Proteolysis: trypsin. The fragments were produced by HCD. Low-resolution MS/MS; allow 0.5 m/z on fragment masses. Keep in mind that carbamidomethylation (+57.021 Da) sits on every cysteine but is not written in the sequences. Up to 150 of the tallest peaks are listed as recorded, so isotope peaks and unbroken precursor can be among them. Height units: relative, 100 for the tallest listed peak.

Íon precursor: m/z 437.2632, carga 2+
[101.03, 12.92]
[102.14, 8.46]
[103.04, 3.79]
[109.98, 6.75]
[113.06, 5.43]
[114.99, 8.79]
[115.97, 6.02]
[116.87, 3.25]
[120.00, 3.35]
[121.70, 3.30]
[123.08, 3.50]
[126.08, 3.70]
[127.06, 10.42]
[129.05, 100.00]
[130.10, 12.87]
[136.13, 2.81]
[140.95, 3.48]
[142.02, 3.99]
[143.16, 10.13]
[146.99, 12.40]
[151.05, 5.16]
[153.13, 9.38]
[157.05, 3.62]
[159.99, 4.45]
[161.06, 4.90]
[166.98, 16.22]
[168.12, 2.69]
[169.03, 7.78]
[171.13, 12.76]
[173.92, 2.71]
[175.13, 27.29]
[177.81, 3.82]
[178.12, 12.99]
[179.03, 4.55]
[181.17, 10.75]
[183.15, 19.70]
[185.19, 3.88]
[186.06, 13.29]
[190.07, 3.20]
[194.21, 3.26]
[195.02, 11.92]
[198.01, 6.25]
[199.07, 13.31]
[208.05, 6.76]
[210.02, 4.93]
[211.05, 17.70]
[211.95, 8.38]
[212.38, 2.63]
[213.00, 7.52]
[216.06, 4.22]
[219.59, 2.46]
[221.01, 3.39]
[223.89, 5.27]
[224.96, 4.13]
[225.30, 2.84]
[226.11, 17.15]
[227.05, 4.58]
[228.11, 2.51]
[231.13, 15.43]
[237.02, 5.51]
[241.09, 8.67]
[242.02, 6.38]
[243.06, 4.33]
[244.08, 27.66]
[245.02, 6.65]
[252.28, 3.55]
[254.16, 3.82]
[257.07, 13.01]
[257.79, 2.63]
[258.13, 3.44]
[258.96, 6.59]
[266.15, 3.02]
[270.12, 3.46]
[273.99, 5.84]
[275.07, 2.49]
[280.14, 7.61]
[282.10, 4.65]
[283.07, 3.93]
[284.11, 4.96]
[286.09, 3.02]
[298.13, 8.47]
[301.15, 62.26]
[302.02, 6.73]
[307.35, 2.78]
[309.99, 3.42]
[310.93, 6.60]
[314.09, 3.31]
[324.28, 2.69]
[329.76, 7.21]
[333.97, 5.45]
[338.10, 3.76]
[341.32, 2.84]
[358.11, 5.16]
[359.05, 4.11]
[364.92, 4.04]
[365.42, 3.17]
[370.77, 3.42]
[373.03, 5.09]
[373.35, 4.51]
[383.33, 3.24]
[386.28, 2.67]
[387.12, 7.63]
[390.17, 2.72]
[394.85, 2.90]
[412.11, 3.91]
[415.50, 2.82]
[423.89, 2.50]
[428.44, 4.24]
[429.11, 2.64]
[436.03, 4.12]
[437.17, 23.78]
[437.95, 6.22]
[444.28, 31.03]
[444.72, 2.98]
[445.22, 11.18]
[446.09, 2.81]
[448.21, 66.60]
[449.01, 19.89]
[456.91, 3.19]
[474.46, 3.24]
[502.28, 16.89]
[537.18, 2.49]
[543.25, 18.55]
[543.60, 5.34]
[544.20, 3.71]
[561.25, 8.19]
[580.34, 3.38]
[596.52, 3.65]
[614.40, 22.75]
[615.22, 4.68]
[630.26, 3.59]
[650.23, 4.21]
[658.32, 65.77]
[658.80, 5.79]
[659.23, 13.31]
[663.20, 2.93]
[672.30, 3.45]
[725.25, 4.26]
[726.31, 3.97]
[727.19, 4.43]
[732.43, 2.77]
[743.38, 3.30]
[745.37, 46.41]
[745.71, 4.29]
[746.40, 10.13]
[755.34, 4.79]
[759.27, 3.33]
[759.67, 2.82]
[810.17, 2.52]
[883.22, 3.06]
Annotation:
ion	m/z
y1 +K	146.99
y2 +P	244.08
y3 +G	301.15
y4 +F	448.21
y5 +I	561.25
y6 +P	658.32
y7 +S	745.37
b2 +KS	216.06
b6	630.26
y1-18	129.05
y2-18	226.11
b2-17	199.07
a1	101.03
immonium F	120.00
Putative IDs:
#1 KSPIFGPK, 0.99
Modifications: none; Molecular formula: C42H68N10O10; Bond coverage: 7 of 7; Neutral mass: 872.512 Da